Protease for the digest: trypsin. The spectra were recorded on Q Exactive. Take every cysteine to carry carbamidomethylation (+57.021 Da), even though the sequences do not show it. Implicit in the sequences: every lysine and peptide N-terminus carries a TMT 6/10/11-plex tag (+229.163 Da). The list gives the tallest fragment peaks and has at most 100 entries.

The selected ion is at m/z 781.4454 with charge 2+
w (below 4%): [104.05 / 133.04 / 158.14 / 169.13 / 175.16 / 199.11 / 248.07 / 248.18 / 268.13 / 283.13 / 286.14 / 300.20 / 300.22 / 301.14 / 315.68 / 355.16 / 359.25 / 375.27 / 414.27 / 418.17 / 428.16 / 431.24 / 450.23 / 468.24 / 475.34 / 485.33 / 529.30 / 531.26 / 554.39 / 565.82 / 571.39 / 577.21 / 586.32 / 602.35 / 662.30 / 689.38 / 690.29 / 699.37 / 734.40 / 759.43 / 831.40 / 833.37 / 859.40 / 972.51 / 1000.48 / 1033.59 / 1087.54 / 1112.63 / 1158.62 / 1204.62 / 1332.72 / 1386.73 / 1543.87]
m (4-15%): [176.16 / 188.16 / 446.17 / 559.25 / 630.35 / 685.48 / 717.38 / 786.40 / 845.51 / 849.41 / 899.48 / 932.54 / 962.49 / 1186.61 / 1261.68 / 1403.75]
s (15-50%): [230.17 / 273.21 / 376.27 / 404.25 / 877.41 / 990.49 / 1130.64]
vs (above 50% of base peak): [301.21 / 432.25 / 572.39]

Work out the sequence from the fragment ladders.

Taking the precursor at m/z 781.4454 with its charge of 2+, we get a neutral mass of 1560.876 Da.

y ladder, read from the C-terminal end, beginning with water plus a proton (19.018):
y1 376.27: +357.25 = K(+229.16)
y2 475.34: +99.07 = V
y3 572.39: +97.05 = P
y4 685.48: +113.09 = L/I
y5 845.51: +160.03 = C(+57.02)
y6 932.54: +87.03 = S
y7 1033.59: +101.05 = T
y8 1130.64: +97.05 = P
y9 1261.68: +131.04 = M
Beyond the last y ion, up to the whole peptide (MH+): 300.20 = A with the terminal +229.16

b ions read from the N-terminal end; the starting point is a proton (1.007):
b1 301.21: +300.20 = A with the terminal +229.16
b2 432.25: +131.04 = M
b3 529.30: +97.05 = P
b4 630.35: +101.05 = T
b5 717.38: +87.03 = S
b6 877.41: +160.03 = C(+57.02)
b7 990.49: +113.08 = L/I
b8 1087.54: +97.05 = P
b9 1186.61: +99.07 = V
MH+ less water exceeds the last b ion by 357.26, corresponding to K(+229.16)

Matched peptide: AMPTSCIPVK. Calculated mass: 1560.877 Da. Note that the steps do not separate L from I.

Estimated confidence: very high, 99%
Identified fragments:
104.05	imm. M
133.04	imm. C(cam)
199.11	int. PT
230.17	cleaved tag
248.07	int. SC
268.13	int. PTS-H2O
273.21	a1
286.14	int. PTS
301.21	b1
359.25	y1-NH3
376.27	y1
404.25	a2
432.25	b2
446.17	int. PTSC
475.34	y2
529.30	b3
554.39	y3-H2O
559.25	int. PTSCI
565.82	y8²⁺
572.39	y3
602.35	a4
630.35	b4
685.48	y4
689.38	a5
699.37	b5-H2O
717.38	b5
845.51	y5
849.41	a6
859.40	b6-H2O
877.41	b6
932.54	y6
962.49	a7
990.49	b7
1033.59	y7
1087.54	b8
1112.63	y8-H2O
1130.64	y8
1158.62	a9
1186.61	b9
1261.68	y9